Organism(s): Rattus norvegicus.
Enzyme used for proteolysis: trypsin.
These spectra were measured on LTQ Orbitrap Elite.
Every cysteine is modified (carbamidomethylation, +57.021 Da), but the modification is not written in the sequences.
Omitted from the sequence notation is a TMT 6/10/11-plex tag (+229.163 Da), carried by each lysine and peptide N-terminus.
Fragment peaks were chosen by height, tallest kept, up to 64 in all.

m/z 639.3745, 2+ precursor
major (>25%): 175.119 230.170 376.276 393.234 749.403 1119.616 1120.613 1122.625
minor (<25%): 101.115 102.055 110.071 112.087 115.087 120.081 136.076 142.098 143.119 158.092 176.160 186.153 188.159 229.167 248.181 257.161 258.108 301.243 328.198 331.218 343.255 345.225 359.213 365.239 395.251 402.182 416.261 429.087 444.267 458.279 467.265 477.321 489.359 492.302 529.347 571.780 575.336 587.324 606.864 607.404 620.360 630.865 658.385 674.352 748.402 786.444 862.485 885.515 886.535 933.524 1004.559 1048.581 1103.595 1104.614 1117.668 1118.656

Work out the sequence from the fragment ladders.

Precursor (2+) at m/z 639.3745: neutral mass 1276.734 Da.

The y series goes from the C-terminus, and its starting value is water plus a proton (19.018):
y1 175.119: +156.101 = R
y3 345.225: +170.106 = tentatively A + V, or G + L/I, order unknown
y4 416.261: +71.036 = A
y5 529.347: +113.086 = L/I
y6 658.385: +129.038 = E
y7 786.444: +128.059 = Q
y8 885.515: +99.071 = V
From the last y ion up to MH+: 392.23 = Y with the terminal +229.16

Take a proton (1.007) as the start and read the b series from the N-terminus:
b1 393.234: +392.227 = Y with the terminal +229.16
b2 492.302: +99.068 = V
b3 620.360: +128.058 = Q
b4 749.403: +129.043 = E
b5 862.485: +113.082 = L/I
b6 933.524: +71.039 = A
b7 1004.559: +71.035 = A
Subtracting water and the last b ion from MH+: 255.17 = tentatively R + V, order unknown

From b 1004.559, y 175.119 and the neutral mass: 99.07 = V

Answer: the peptide is YVQELAAVR, with calculated mass 1276.734 Da. These steps cannot tell L from I.

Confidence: near certain
Peak labels:
175.119 → y1
345.225 → y3
416.261 → y4
529.347 → y5
658.385 → y6
786.444 → y7
885.515 → y8
393.234 → b1
492.302 → b2
620.360 → b3
749.403 → b4
862.485 → b5
933.524 → b6
1004.559 → b7
158.092 → y1-NH3
257.161 → y2-NH3
328.198 → y3-NH3
365.239 → a1
630.865 → parent-NH3++
102.055 → immonium E
112.087 → immonium R-NH3
136.076 → immonium Y
230.170 → cleaved tag